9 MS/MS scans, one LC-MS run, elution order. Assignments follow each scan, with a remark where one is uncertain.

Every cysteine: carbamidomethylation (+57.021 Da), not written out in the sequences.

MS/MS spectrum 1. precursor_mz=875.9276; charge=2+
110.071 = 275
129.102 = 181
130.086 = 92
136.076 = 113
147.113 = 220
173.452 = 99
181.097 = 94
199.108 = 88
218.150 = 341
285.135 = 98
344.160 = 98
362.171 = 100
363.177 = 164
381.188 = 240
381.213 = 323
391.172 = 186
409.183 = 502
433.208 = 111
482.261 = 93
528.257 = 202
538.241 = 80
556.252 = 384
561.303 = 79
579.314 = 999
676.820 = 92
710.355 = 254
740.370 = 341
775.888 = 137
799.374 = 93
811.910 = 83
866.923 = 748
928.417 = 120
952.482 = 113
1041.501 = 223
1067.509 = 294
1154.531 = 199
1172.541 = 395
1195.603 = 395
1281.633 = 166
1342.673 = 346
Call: EAAHFKDEIMPTYAK
Estimated probability: 99%
Assigned peaks: H immonium (110.071); y1-18 (129.102); y1-17 (130.086); Y immonium (136.076); y1 (147.113); internal-PT-18 (181.097); internal-PT (199.108); y2 (218.150); internal-HF (285.135); internal-PTY-18 (344.160); internal-PTY (362.171); a4 (381.188); y3 (381.213); b4-18 (391.172); b4 (409.183); internal-PTYA (433.208); y4 (482.261); a5 (528.257); b5-18 (538.241); b5 (556.252); y5-18 (561.303); y5 (579.314); b12-18(2+) (676.820); y6 (710.355); y12(2+) (740.370); y13(2+) (775.888); b7 (799.374); precursor-18(2+) (866.923); b8 (928.417); y8 (952.482); b9 (1041.501); y9 (1067.509); b10-18 (1154.531); b10 (1172.541); y10 (1195.603); y11 (1342.673)

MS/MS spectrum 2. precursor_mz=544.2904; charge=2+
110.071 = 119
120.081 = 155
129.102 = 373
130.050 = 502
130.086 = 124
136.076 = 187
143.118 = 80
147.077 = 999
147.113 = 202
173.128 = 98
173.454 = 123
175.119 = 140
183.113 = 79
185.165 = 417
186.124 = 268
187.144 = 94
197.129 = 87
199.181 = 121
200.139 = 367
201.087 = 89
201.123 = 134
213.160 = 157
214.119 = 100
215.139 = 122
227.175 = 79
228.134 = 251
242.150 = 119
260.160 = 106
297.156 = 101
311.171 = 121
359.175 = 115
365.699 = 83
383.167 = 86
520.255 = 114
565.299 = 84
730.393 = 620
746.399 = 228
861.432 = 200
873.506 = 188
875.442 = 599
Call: GAISVNGQTIQ
Estimated probability: 90%
Assigned peaks: y1-17 (130.050); y1 (147.077); b3 (242.150); y2 (260.160); b4-18 (311.171)
Likely interfering peptide: NLMPIGGQMK, 2+, precursor 544.78. Ions: y1 (147.113); b2 (228.134); b3 (359.175); y5 (520.255); y7 (730.393); y8 (861.432)

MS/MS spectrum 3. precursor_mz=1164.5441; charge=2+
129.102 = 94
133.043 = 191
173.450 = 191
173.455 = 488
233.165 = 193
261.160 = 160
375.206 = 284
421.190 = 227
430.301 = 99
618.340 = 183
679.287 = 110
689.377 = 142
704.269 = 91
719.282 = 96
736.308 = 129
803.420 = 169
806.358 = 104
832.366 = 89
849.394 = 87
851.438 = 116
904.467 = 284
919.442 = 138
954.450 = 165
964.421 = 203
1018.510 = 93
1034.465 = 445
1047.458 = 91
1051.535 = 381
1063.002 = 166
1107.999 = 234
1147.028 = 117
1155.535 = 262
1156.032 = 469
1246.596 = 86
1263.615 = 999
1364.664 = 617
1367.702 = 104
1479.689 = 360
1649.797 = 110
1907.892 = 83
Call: IFCSGNGLDTPDFTNASRPMK
Estimated probability: 99%
Assigned peaks: y1-18 (129.102); C(cam) immonium (133.043); a2 (233.165); b2 (261.160); y3 (375.206); b3 (421.190); y5 (618.340); b6 (679.287); y6 (689.377); b7-17 (719.282); b7 (736.308); y7 (803.420); b8-17 (832.366); b8 (849.394); y8 (904.467); y18(2+) (954.450); b9 (964.421); y19(2+) (1034.465); b10-18 (1047.458); y9 (1051.535); y20(2+) (1107.999); precursor-18(2+) (1155.535); precursor-17(2+) (1156.032); y11-17 (1246.596); y11 (1263.615); y12 (1364.664); y13 (1479.689); y15 (1649.797); y18 (1907.892)

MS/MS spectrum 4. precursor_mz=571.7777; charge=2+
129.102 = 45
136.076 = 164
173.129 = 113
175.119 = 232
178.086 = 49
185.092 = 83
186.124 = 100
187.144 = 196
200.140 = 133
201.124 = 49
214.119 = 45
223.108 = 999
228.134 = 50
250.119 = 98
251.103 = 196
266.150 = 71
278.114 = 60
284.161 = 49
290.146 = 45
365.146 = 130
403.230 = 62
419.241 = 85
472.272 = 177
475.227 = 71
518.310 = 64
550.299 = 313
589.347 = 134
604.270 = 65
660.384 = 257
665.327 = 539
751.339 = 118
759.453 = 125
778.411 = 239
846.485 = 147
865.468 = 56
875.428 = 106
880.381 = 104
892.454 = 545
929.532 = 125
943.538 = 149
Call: SYNIDFIDR
Estimated probability: 99%
Assigned peaks: Y immonium (136.076); y1 (175.119); internal-NI-28 (200.140); a2 (223.108); internal-NI (228.134); internal-YN-28 (250.119); b2 (251.103); internal-YN (278.114); y2 (290.146); b3 (365.146); y3 (403.230); y4 (550.299); y5 (665.327); y6 (778.411); y7-17 (875.428); y7 (892.454)

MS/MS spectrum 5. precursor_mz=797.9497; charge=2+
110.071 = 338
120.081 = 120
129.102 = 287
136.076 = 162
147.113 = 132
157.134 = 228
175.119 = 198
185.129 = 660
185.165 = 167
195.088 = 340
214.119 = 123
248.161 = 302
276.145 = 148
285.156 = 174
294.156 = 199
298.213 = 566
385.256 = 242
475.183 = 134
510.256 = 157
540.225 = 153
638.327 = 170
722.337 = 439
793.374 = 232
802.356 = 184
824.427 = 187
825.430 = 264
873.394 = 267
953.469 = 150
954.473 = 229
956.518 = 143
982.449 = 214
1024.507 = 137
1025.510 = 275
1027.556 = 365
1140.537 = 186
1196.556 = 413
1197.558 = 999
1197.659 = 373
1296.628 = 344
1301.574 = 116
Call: GGVALGIAEQTNVPLR
Estimated probability: 90%
Assigned peaks: y1 (175.119); b3 (214.119); b4 (285.156); y3 (385.256); y8 (956.518); y9 (1027.556); y11 (1197.659)
Likely interfering peptide: HGVMDYVAPDFDTK, 2+, precursor 797.87. Ions: y1 (147.113); b2 (195.088); y2 (248.161); b3 (294.156); y4 (510.256); b5 (540.225); y6 (722.337); y7 (793.374); b7 (802.356); b8 (873.394); y11 (1301.574)

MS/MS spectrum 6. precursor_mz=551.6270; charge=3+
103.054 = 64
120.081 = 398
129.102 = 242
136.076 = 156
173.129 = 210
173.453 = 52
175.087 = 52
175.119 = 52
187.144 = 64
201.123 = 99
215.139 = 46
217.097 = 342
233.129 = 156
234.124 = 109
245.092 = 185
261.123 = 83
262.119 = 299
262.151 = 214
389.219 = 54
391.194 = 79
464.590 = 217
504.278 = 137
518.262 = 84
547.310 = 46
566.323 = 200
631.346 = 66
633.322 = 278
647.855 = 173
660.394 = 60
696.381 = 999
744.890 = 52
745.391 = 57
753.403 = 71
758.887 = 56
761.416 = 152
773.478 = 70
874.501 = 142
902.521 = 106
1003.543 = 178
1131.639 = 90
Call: FNPYKELKELESR
Estimated probability: 99%
Assigned peaks: F immonium (120.081); Y immonium (136.076); y1 (175.119); internal-PY-28 (233.129); a2 (234.124); b2-17 (245.092); internal-PY (261.123); b2 (262.119); y2 (262.151); internal-PYK (389.219); y3 (391.194); y11(3+) (464.590); y4 (504.278); internal-PYKE (518.262); y9(2+) (566.323); internal-PYKEL (631.346); y5 (633.322); y10(2+) (647.855); y11(2+) (696.381); y12-17(2+) (744.890); y12-17(2+) iso1 (745.391); y12(2+) (753.403); y6 (761.416); y7 (874.501); y8 (1003.543); y9 (1131.639)

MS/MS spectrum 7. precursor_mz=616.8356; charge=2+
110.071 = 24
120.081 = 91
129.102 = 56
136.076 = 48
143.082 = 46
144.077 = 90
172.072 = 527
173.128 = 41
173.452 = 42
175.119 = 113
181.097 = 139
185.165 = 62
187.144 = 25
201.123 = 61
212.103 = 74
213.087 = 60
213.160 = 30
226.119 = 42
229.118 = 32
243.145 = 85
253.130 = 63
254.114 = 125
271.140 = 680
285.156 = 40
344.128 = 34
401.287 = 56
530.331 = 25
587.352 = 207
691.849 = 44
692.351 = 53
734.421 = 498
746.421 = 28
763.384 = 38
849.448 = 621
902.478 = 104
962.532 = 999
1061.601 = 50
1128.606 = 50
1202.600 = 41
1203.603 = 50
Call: NGVIDFGELIR
Estimated probability: 99%
Assigned peaks: F immonium (120.081); a2 (144.077); b2 (172.072); y1 (175.119); internal-VI-28 (185.165); internal-ID-28 (201.123); internal-VI (213.160); internal-ID (229.118); a3 (243.145); b3-18 (253.130); b3-17 (254.114); b3 (271.140); y3 (401.287); y4 (530.331); y5 (587.352); y6 (734.421); y7 (849.448); y8 (962.532); y9 (1061.601)

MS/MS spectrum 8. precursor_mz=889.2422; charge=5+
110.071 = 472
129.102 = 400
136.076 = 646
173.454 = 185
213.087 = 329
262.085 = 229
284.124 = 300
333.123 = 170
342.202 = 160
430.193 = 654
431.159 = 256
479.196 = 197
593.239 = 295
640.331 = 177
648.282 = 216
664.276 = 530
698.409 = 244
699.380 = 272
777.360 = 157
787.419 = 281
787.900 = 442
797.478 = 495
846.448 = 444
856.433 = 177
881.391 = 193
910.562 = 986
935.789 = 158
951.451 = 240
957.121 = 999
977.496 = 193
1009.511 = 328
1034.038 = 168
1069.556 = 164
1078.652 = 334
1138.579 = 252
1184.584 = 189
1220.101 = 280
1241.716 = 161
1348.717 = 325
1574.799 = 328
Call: VKVELEVLPAYM(ox)NAPDAM(ox)ADDAIEIHPGTPNVYFTNHISK
Estimated probability: 90%
Assigned peaks: H immonium (110.071); y1-18 (129.102); Y immonium (136.076); internal-PD (213.087); internal-M(ox)N (262.085); internal-APD (284.124); internal-M(ox)NA (333.123); internal-VEL (342.202); internal-PDAM(ox) (431.159); internal-PAYM(ox) (479.196); internal-PAYM(ox)N (593.239); internal-PAYM(ox)NA (664.276); b6 (698.409); y6 (699.380); b14(2+) (787.419); y14(2+) (787.900); b7 (797.478); y7 (846.448); y15(2+) (856.433); b8 (910.562); y26(3+) (957.121); y17(2+) (977.496); y8 (1009.511); y18(2+) (1034.038); y19(2+) (1069.556); b10 (1078.652); y21(2+) (1184.584); y22(2+) (1220.101); b11 (1241.716); y14 (1574.799)

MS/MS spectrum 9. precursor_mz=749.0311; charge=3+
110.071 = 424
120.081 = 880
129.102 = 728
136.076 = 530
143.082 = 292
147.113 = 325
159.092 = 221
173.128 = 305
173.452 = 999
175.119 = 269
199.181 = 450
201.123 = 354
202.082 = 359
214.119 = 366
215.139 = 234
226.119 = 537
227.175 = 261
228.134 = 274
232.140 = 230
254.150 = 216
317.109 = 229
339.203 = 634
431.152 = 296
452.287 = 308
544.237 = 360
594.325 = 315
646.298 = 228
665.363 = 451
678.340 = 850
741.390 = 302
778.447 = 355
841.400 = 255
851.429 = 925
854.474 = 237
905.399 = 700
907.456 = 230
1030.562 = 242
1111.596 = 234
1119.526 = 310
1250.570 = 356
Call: NSDNLPQLIMTIGAMTGHM(ox)GK
Estimated probability: 80%
Other contenders: NSDNLPQLIMTIGAM(ox)TGHMGK [5%]
The site of the modification is ambiguous.
Assigned peaks (first sequence): H immonium (110.071); y1-18 (129.102); y1 (147.113); b2 (202.082); b3 (317.109); internal-LPQ (339.203); b4 (431.152); internal-LPQL (452.287); b5 (544.237); y6 (646.298); y9-64 (841.400); y16(2+) (851.429); y9 (905.399); y11 (1119.526); y12 (1250.570)

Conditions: Organisms in this study: Sulfurospirillum multivorans and Sulfurospirillum cavolei NBRC 109482. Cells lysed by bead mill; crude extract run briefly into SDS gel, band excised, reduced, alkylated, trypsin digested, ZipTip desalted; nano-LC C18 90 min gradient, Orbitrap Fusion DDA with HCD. Sample details: material: cells; extract: crude extract, short SDS gel cleanup. Proteins were cut into peptides with trypsin. Instrument: Orbitrap Fusion (fragmentation by HCD).